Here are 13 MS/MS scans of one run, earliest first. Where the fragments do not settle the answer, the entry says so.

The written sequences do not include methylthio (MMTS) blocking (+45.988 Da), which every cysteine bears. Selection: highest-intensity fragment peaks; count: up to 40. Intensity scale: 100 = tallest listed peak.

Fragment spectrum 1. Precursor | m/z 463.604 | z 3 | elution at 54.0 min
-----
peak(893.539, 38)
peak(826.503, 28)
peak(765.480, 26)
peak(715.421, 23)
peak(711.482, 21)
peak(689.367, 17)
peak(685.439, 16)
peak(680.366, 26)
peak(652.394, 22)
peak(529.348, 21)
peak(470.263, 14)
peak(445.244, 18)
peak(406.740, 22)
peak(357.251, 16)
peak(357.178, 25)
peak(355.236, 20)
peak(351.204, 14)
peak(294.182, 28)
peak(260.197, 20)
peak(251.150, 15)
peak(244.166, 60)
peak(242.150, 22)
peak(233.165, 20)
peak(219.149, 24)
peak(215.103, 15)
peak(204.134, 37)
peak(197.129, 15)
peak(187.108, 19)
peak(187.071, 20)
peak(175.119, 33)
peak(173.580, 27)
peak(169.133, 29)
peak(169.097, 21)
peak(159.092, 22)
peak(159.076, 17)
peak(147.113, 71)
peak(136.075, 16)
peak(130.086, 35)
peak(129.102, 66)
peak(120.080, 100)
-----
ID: GELPVQINHILR (0.90)
Cleavages seen: 5 of 11
From protein: Prominin-2 (Prom2, Q3UUY6)
Organism: Mus musculus
Interpreted peaks:
* 159.08 = a2
* 175.12 = y1
* 187.07 = b2
* 652.39 = y5
* 765.48 = y6
* 893.54 = y7

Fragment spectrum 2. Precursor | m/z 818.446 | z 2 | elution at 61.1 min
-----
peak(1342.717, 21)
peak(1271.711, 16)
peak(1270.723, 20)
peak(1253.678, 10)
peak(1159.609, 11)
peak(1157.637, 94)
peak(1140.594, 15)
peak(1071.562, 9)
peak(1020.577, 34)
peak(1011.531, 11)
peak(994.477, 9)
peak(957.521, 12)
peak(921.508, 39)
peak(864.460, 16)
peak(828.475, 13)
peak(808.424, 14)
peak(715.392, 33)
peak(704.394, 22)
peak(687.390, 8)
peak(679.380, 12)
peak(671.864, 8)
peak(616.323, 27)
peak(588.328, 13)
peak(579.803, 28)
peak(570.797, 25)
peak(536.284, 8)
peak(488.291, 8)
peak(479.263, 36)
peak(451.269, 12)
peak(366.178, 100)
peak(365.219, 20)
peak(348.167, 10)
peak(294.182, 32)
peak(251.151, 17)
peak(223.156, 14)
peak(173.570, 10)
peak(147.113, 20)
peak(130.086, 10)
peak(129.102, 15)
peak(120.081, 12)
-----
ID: HVKNGGSIPKSDQLR (0.40); else RHQRIHSGEKPYK (0.15)
Interpreted peaks (top candidate):
* 479.26 = b4
* 536.28 = b5
* 570.80 = y11-NH3 2+
* 1140.59 = y11-NH3
* 1157.64 = y11
* 1253.68 = y12-H2O

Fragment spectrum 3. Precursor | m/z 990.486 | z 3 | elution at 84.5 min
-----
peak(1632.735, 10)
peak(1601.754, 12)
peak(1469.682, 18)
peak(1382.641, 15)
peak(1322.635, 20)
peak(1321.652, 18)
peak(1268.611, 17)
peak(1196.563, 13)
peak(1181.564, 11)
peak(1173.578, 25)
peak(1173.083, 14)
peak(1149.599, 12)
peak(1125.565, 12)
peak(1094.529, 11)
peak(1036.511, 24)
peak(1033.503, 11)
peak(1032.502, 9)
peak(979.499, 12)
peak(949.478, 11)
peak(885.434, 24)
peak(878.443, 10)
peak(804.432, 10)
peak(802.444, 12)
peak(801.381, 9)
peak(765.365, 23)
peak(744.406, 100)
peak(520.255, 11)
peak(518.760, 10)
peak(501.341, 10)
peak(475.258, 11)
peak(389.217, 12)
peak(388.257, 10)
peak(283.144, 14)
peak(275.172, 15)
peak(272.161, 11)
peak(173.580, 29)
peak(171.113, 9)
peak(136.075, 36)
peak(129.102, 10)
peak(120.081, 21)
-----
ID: IGTYTGPLQHGIVYSGGSSDTICDLLGAK (0.99)
Cleavages seen: 15 of 28
From protein: Cytosolic purine 5'-nucleotidase (Nt5c2, Q3V1L4)
Organism: Mus musculus
Interpreted peaks:
* 129.10 = y1-H2O
* 136.08 = immonium Y
* 171.11 = b2
* 272.16 = b3
* 275.17 = y3
* 388.26 = y4
* 501.34 = y5
* 765.37 = y7
* 878.44 = y8
* 979.50 = y9
* 1094.53 = y10
* 1125.57 = b11
* 1181.56 = y11
* 1268.61 = y12
* 1382.64 = y14
* 1469.68 = y15
* 1632.74 = y16

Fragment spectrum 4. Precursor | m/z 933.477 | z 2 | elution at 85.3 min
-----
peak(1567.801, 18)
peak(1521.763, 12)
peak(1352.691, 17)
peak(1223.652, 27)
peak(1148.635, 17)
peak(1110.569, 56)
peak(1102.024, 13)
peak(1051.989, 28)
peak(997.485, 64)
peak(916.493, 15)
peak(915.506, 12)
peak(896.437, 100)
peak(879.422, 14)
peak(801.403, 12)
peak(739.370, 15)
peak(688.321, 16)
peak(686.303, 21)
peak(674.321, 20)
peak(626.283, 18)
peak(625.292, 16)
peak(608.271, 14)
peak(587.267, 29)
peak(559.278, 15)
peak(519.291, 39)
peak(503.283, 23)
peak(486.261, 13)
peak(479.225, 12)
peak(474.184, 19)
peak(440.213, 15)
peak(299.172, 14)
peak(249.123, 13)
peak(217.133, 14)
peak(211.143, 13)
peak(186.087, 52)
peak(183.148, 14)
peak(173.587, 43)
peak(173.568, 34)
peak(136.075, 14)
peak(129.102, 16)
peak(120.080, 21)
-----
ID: ANLGGTEILTPLCNIYK (0.99)
Cleavages seen: 8 of 16
From protein: von Willebrand factor A domain-containing protein 5A (Vwa5a, Q99KC8)
Organism: Mus musculus
Interpreted peaks:
* 129.10 = y1-H2O
* 136.08 = immonium Y
* 183.15 = int(PL-CO)
* 186.09 = b2
* 211.14 = int(PL)
* 299.17 = b3
* 474.18 = int(PLCN)
* 519.29 = y4-H2O
* 587.27 = int(PLCNI)
* 625.29 = b7-H2O
* 626.28 = b7-NH3
* 686.30 = y5
* 896.44 = y7
* 997.49 = y8
* 1110.57 = y9
* 1223.65 = y10
* 1352.69 = y11

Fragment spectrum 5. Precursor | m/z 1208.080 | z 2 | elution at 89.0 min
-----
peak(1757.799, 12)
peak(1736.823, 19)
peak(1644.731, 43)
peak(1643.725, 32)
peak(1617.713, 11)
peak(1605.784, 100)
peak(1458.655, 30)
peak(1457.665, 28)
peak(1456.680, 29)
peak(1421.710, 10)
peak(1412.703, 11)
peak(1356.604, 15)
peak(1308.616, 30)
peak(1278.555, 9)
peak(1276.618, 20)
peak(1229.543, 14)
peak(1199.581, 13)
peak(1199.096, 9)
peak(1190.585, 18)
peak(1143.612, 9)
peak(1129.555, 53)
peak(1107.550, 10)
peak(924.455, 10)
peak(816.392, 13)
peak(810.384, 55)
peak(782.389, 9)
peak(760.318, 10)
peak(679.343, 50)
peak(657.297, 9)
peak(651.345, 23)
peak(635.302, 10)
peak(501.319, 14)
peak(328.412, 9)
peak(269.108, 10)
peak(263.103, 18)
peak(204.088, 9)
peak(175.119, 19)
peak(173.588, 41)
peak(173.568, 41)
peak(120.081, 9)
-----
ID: LADELHMPSLPEMMFGDNVLR (0.90)
Cleavages seen: 6 of 20
From protein: TIP41-like protein (Tiprl, Q8BH58)
Organism: Mus musculus
Interpreted peaks:
* 120.08 = immonium F
* 175.12 = y1
* 501.32 = y4
* 651.35 = a6
* 679.34 = b6
* 782.39 = a7
* 810.38 = b7
* 1107.55 = b10
* 1199.10 = parent-H2O 2+
* 1199.58 = parent-NH3 2+
* 1308.62 = y11
* 1421.71 = y12
* 1605.78 = y14
* 1736.82 = y15

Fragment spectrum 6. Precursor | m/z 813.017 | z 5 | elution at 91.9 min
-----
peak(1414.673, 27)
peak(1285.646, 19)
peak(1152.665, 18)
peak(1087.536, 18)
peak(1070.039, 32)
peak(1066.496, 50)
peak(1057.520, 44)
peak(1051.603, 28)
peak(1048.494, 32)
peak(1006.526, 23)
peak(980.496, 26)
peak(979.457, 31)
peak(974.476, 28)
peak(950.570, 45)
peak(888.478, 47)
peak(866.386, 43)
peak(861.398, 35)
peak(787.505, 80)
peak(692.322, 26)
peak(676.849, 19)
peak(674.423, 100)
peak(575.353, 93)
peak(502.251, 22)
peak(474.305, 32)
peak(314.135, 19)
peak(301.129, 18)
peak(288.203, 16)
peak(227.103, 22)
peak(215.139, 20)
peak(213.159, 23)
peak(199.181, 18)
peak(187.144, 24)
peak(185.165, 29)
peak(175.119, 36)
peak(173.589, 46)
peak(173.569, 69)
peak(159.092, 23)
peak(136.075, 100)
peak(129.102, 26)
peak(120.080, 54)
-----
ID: WLHGNEELSPESYLVFEPLKEPGEGATTYLVTSVLR (0.90)
Cleavages seen: 11 of 35
Interpreted peaks:
* 120.08 = immonium F
* 136.08 = immonium Y
* 159.09 = immonium W
* 175.12 = y1
* 185.17 = int(LV-CO)
* 213.16 = int(LV)
* 227.10 = int(PE)
* 288.20 = y2
* 314.14 = int(SPE)
* 474.31 = y4
* 575.35 = y5
* 674.42 = y6
* 787.51 = y7
* 866.39 = b7
* 950.57 = y8
* 979.46 = b8
* 1048.49 = b9-H2O
* 1066.50 = b9
* 1152.67 = y10

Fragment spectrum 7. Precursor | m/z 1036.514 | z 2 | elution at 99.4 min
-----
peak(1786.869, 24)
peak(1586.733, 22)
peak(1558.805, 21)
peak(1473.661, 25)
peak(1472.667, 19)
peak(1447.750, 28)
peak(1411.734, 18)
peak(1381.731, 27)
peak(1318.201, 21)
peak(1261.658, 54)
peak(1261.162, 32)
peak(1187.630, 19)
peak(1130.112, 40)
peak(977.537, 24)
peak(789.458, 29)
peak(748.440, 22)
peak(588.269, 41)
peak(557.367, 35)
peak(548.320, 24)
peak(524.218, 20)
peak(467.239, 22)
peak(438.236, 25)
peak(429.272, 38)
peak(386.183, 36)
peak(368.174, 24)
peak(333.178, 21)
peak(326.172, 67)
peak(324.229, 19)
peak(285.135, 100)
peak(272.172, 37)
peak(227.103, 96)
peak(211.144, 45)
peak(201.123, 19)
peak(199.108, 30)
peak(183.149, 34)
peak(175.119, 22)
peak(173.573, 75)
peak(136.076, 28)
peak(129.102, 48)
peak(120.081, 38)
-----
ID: GMPEVFDFNFVTMKPILS (0.90)
Cleavages seen: 5 of 17
From protein: Phospholipase B-like 1 (Plbd1, Q8VCI0)
Organism: Mus musculus
Interpreted peaks:
* 120.08 = immonium F
* 201.12 = y2-H2O
* 429.27 = y4
* 557.37 = y5
* 789.46 = y7
* 1411.73 = y12
* 1558.81 = y13

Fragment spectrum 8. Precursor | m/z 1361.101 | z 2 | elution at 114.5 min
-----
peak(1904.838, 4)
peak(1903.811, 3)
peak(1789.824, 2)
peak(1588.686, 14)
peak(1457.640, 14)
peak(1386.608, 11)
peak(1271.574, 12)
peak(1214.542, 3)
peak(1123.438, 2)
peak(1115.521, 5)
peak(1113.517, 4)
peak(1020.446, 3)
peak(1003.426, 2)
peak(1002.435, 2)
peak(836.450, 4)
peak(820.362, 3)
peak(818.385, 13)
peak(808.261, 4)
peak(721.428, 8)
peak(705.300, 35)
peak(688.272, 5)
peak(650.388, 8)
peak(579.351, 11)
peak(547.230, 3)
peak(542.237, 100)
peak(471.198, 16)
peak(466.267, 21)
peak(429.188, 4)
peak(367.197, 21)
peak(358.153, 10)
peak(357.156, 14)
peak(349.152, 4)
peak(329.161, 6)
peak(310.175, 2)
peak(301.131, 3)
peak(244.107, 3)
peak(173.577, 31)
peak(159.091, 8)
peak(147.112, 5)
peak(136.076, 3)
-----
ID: [Acetyl]-AGWNAYIDSLMADGTCQDAAIVGYK (0.99)
Cleavages seen: 20 of 24
From protein: Profilin-1 (Pfn1, P62962)
Organism: Mus musculus
Interpreted peaks:
* 136.08 = immonium Y
* 147.11 = y1
* 159.09 = immonium W
* 244.11 = int(GW)
* 301.13 = int(WN)
* 310.18 = y2
* 329.16 = a3
* 349.15 = int(NAY)
* 357.16 = b3
* 358.15 = int(GWN)
* 367.20 = y3
* 429.19 = int(GWNA)
* 466.27 = y4
* 471.20 = b4
* 542.24 = b5
* 579.35 = y5
* 650.39 = y6
* 688.27 = b6-NH3
* 705.30 = b6
* 721.43 = y7
* 818.39 = b7
* 836.45 = y8
* 1002.44 = b9-H2O
* 1003.43 = b9-NH3
* 1020.45 = b9
* 1113.52 = y10
* 1115.52 = b10-H2O
* 1214.54 = y11
* 1271.57 = y12
* 1386.61 = y13
* 1457.64 = y14
* 1588.69 = y15
* 1903.81 = y18

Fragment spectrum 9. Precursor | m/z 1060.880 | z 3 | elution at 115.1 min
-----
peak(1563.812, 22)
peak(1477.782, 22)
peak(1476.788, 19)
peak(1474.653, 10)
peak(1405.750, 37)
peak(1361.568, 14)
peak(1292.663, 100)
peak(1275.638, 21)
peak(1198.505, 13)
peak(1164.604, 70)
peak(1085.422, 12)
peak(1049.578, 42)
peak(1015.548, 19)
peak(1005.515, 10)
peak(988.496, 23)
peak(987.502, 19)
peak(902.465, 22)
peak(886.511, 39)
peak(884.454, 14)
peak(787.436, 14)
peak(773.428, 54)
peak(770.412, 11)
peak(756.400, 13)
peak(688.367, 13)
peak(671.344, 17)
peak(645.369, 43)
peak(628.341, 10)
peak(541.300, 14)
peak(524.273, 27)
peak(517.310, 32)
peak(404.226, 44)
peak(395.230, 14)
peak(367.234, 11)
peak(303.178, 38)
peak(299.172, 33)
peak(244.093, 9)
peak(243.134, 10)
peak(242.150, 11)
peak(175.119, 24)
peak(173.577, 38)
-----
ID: QGLLEFVDITATNNTSAIQDYLQQLTGAR (0.99)
Cleavages seen: 19 of 28
Interpreted peaks:
* 175.12 = y1
* 242.15 = int(IQ)
* 243.13 = int(LE)
* 244.09 = int(QD)
* 299.17 = b3
* 303.18 = y3
* 395.23 = b4-NH3
* 404.23 = y4
* 517.31 = y5
* 524.27 = b5-NH3
* 541.30 = b5
* 628.34 = y6-NH3
* 645.37 = y6
* 671.34 = b6-NH3
* 688.37 = b6
* 756.40 = y7-NH3
* 770.41 = b7-NH3
* 773.43 = y7
* 787.44 = b7
* 884.45 = b8-H2O
* 886.51 = y8
* 902.47 = b8
* 988.50 = y18-H2O 2+
* 1015.55 = b9
* 1049.58 = y9
* 1164.60 = y10
* 1275.64 = y11-NH3
* 1292.66 = y11
* 1405.75 = y12
* 1476.79 = y13
* 1477.78 = y13 isotope
* 1563.81 = y14

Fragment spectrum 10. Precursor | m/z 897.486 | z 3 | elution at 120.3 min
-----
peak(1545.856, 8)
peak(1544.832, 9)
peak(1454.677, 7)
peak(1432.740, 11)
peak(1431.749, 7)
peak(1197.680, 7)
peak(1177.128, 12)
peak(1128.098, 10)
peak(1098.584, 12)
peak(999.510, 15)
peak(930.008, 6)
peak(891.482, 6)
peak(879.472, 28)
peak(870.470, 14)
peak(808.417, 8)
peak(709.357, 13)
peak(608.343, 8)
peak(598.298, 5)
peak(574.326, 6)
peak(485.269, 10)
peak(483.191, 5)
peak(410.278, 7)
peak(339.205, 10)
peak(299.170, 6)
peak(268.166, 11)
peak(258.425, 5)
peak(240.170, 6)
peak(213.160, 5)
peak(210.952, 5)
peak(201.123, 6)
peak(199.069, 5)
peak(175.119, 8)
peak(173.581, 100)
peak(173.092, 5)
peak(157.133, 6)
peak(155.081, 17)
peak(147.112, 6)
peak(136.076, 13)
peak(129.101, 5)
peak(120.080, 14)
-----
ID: GPLAVTEELHVISFVVEYVYQGLK (0.90)
Cleavages seen: 10 of 23
From protein: Signal transducer and activator of transcription (Stat2, Q3UDU1)
Organism: Mus musculus
Interpreted peaks:
* 120.08 = immonium F
* 129.10 = y1-H2O
* 136.08 = immonium Y
* 147.11 = y1
* 155.08 = b2
* 240.17 = a3
* 268.17 = b3
* 299.17 = int(QGL)
* 339.21 = b4
* 608.34 = y5
* 870.47 = y7
* 891.48 = parent-H2O 3+
* 999.51 = y8
* 1098.58 = y9
* 1431.75 = y12
* 1432.74 = y12 isotope
* 1544.83 = y13

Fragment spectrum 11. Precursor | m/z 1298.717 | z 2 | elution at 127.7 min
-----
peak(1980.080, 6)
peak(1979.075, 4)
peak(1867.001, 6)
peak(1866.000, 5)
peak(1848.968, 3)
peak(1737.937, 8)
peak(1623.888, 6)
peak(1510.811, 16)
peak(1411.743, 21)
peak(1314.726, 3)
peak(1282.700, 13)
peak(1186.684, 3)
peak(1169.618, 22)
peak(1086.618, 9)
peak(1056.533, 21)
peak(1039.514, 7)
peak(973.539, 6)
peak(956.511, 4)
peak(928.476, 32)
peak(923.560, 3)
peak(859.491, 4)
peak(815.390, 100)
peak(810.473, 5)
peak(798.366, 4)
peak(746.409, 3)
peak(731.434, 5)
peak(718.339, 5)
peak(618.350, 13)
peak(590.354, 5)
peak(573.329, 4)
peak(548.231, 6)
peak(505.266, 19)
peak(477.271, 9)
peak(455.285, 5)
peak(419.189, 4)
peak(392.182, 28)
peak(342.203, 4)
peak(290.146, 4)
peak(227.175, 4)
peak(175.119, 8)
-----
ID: LYDIILQNLVELLQLPGLEEDR (0.99)
Cleavages seen: 18 of 21
From protein: Signal recognition particle subunit SRP68 (Srp68, Q8BMA6)
Organism: Mus musculus
Interpreted peaks:
* 175.12 = y1
* 227.18 = int(II)
* 290.15 = y2
* 342.20 = int(DII)
* 392.18 = b3
* 419.19 = y3
* 455.29 = int(DIIL)
* 477.27 = a4
* 505.27 = b4
* 548.23 = y4
* 590.35 = a5
* 618.35 = b5
* 718.34 = y6
* 731.43 = b6
* 798.37 = y7-NH3
* 815.39 = y7
* 859.49 = b7
* 928.48 = y8
* 956.51 = b8-NH3
* 973.54 = b8
* 1039.51 = y9-NH3
* 1056.53 = y9
* 1086.62 = b9
* 1169.62 = y10
* 1282.70 = y11
* 1314.73 = b11
* 1411.74 = y12
* 1510.81 = y13
* 1623.89 = y14
* 1737.94 = y15
* 1848.97 = y16-NH3
* 1866.00 = y16
* 1867.00 = y16 isotope
* 1979.08 = y17
* 1980.08 = y17 isotope

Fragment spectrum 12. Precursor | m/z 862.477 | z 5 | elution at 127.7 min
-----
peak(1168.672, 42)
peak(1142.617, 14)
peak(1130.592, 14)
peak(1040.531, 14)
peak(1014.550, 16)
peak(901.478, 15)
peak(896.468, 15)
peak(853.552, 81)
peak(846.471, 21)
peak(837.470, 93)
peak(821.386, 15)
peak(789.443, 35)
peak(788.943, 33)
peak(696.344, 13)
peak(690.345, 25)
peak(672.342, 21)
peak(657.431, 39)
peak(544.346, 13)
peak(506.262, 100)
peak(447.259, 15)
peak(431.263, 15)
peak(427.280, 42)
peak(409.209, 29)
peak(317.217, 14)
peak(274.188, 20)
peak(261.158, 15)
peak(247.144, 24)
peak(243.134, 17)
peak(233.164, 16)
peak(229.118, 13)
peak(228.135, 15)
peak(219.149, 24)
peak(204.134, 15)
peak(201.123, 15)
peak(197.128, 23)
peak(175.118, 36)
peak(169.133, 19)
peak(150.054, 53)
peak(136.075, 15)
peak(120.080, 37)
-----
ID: VFLSPDLELQLQNVVQELDLEIVPPPVDPSMPVILNIGK (0.90)
Cleavages seen: 14 of 38
From protein: ATP-dependent RNA helicase A (Dhx9, O70133)
Organism: Mus musculus
Interpreted peaks:
* 120.08 = immonium F
* 169.13 = int(VP-CO)
* 197.13 = int(VP)
* 201.12 = int(LS)
* 204.13 = y2
* 219.15 = a2
* 228.14 = int(VQ)
* 229.12 = int(DL)
* 233.16 = int(FL-CO)
* 243.13 = int(LE)
* 247.14 = b2
* 261.16 = int(FL)
* 317.22 = y3
* 409.21 = int(PPVD)
* 427.28 = y8 2+
* 431.26 = y4
* 447.26 = b4
* 506.26 = int(PPPVD)
* 544.35 = y5
* 657.43 = y6
* 788.94 = y15 2+
* 789.44 = y15 2+ isotope
* 837.47 = y16 2+
* 853.55 = y8
* 901.48 = b8
* 1014.55 = b9
* 1142.62 = b10
* 1168.67 = y11

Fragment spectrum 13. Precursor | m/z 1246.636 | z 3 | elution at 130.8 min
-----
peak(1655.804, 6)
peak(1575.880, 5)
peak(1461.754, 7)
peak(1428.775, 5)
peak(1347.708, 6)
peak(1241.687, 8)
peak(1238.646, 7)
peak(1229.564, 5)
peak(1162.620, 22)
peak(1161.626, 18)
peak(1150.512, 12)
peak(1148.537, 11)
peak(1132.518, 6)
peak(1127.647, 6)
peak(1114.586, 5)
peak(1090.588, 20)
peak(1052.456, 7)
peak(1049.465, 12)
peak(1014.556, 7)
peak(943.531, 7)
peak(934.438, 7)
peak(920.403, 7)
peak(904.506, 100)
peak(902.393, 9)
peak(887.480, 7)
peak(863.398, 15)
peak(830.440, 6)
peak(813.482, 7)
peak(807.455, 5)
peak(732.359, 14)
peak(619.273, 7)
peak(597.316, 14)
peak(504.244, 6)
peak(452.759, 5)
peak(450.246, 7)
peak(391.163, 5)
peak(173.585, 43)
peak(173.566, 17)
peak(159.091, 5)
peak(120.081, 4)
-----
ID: ELGGFTEDAMVPLGLYTGQLALNWAWPPIFFGAR (0.90)
Cleavages seen: 11 of 33
From protein: Translocator protein (Tspo, P50637)
Organism: Mus musculus
Interpreted peaks:
* 120.08 = immonium F
* 159.09 = immonium W
* 450.25 = y4
* 452.76 = y8 2+
* 504.24 = b5
* 597.32 = y5
* 807.46 = y7
* 887.48 = y8-NH3
* 902.39 = b9-H2O
* 904.51 = y8
* 920.40 = b9
* 1090.59 = y9
* 1150.51 = b11
* 1161.63 = y10
* 1162.62 = y10 isotope
* 1229.56 = b12-H2O
* 1347.71 = y11
* 1461.75 = y12

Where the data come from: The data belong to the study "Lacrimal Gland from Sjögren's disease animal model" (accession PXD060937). The sample is from Mus musculus. The study compares the lacrimal gland proteome of a mouse model of Sjögren's disease and aqueous-deficient dry eye with wild-type control mice. Lacrimal glands from 38-week-old male NOD-derived NOR/LtJ mice and age- and sex-matched BALB/c controls were analysed by label-free quantitative proteomics. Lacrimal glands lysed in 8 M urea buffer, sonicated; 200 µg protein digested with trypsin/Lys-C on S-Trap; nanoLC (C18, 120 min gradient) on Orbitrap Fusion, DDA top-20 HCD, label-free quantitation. Sample details: material: lacrimal gland; strain: NOR/LtJ (NOD-derived); health: Sjögren's disease model (dry eye); time: 38 weeks of age; extract: urea lysate, S-Trap tryptic digest. Cleavage enzyme: trypsin. Spectra were recorded on Orbitrap Fusion ETD using HCD fragmentation.